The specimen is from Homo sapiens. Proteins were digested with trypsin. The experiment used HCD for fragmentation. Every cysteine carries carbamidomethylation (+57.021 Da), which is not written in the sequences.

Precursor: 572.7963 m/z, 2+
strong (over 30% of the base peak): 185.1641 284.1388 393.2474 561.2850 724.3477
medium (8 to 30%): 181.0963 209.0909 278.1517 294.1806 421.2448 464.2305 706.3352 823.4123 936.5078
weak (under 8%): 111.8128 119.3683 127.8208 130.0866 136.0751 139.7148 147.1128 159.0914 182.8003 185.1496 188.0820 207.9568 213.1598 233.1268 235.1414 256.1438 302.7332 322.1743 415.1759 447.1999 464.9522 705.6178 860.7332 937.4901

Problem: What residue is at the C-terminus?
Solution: It is lysine (K).

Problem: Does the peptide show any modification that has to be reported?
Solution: Yes, the peptide has cyclisation to pyroglutamate on the N-terminus.

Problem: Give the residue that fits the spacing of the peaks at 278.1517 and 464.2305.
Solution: Between the peaks lies a gap of 186.0788, matching tryptophan (W), for which the residue mass is 186.0793.

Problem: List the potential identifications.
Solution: [-17.0265]-QPIVYPWMK (0.99)

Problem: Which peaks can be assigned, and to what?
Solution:
* 147.1128 = y1
* 278.1517 = y2
* 464.2305 = y3
* 561.2850 = y4
* 724.3477 = y5
* 823.4123 = y6
* 936.5078 = y7
* 209.0909 = b2
* 322.1743 = b3
* 421.2448 = b4
* 130.0866 = y1-NH3
* 447.1999 = y3-NH3
* 181.0963 = a2
* 294.1806 = a3
* 393.2474 = a4
* 185.1641 = internal IV-CO
* 213.1598 = internal IV
* 256.1438 = internal PW-CO
* 284.1388 = internal PW
* 415.1759 = internal PWM
* 136.0751 = Imm-Y
* 159.0914 = Imm-W

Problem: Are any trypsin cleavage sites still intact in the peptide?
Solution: No missed cleavages.

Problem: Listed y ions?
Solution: y1, y2, y3, y4, y5, y6 and y7.